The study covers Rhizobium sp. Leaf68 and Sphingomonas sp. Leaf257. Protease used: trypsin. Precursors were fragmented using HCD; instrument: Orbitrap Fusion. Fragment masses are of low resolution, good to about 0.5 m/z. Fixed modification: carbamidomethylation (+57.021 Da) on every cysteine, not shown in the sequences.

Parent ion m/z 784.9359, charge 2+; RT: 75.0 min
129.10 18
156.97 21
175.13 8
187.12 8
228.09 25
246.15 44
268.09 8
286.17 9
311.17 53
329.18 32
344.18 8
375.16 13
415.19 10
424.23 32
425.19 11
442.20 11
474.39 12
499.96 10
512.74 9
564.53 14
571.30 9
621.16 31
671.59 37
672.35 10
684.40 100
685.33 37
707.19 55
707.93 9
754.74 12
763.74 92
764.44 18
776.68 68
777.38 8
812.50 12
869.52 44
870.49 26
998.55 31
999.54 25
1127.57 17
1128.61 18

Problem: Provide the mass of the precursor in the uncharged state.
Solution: The expression (m/z − 1.00728) × 2 evaluates to 1567.857 Da.

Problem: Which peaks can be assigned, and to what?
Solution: 129.10 -> a1; 156.97 -> b1; 175.13 -> y1; 228.09 -> b2; 246.15 -> y2; 311.17 -> b3-H2O; 329.18 -> b3; 375.16 -> y3; 424.23 -> b4-H2O; 425.19 -> b4-H2O iso1; 442.20 -> b4; 474.39 -> y4; 499.96 -> y9^2; 564.53 -> y10^2; 571.30 -> b5; 621.16 -> y11^2; 671.59 -> y12^2; 684.40 -> y6; 685.33 -> y6 iso1; 707.19 -> y13^2; 812.50 -> y7; 869.52 -> y8; 870.49 -> y8 iso1; 998.55 -> y9; 999.54 -> y9 iso1; 1127.57 -> y10

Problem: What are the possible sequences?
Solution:
1. [+43.0058]-LATLEEGKPIVEAR, 0.85
2. anything else, 0.15

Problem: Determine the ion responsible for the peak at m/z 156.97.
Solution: The annotation at m/z 156.97 is b1, which stands for the first residue (L), charge 1+.

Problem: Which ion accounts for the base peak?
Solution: The ion y6 accounts for m/z 684.40: the last 6 residues (PIVEAR), charge 1+.

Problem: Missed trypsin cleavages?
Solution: Count: 0.